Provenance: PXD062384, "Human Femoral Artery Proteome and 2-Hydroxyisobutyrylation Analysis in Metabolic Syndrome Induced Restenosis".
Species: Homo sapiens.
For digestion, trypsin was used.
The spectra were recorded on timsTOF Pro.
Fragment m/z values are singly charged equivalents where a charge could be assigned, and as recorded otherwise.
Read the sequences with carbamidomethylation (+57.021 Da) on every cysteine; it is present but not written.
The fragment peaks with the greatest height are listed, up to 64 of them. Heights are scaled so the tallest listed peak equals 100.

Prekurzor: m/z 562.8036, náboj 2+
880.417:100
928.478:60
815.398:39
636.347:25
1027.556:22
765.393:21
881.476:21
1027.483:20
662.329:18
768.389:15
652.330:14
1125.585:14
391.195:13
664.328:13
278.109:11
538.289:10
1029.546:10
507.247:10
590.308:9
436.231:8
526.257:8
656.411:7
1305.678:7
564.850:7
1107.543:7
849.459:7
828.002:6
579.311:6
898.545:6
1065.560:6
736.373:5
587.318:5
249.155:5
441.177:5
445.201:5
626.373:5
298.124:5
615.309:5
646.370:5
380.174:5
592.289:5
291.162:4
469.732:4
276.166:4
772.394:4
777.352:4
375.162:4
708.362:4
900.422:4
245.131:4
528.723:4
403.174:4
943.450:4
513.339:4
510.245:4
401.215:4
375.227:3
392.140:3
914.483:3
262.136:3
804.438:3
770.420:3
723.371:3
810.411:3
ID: PVLYNYLDK - confident, 99%
Mods: none
Formula: C54H81N11O15
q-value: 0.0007
Observed mass: 1123.593 Da
Ion assignments: 262.136 = y2, 375.227 = y3, 538.289 = y4, 652.330 = y5, 815.398 = y6, 928.478 = y7, 1027.556 = y8, 587.318 = b5, 441.177 = int YNY